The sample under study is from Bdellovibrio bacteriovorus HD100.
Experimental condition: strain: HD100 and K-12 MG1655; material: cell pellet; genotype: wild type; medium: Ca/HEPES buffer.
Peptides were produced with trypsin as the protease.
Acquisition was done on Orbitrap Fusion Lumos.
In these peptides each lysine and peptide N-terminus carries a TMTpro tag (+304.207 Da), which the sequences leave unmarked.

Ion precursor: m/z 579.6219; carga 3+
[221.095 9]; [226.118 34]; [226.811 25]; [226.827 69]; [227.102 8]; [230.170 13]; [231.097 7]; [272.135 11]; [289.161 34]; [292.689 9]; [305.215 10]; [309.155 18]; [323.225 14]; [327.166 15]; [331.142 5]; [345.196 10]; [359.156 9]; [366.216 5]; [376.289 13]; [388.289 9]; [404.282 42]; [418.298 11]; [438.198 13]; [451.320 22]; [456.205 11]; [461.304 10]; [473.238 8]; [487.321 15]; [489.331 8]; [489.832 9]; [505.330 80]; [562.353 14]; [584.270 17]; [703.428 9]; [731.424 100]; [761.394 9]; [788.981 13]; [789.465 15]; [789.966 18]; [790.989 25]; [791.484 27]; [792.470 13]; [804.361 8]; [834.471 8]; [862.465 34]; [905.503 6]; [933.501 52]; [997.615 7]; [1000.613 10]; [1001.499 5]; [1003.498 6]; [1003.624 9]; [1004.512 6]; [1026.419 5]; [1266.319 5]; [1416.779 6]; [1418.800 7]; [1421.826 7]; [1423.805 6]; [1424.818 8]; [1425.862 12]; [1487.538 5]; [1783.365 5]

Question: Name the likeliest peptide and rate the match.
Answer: VTPEMAPQTEQMA
Posterior probability: 0.99

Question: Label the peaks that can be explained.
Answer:
- 221.095: y2
- 804.361: y7
- 404.282: b1
- 505.330: b2
- 731.424: b4
- 862.465: b5
- 933.501: b6
- 331.142: y3-H2O
- 487.321: b2-H2O
- 376.289: a1
- 703.428: a4
- 834.471: a5
- 905.503: a6
- 309.155: internal PQT-H2O
- 327.166: internal PQT
- 359.156: internal QTE
- 456.205: internal PQTE
- 584.270: internal PQTEQ
- 305.215: cleaved tag

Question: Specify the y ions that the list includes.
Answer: y2 and y7.

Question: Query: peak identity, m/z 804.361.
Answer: You are looking at y7 at m/z 804.361, which corresponds to the last 7 residues (PQTEQMA), charge 1+.

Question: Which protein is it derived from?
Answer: Chromosome partitioning protein (B9G79_00195, A0A1Z3N3N8), residues 258 to 270.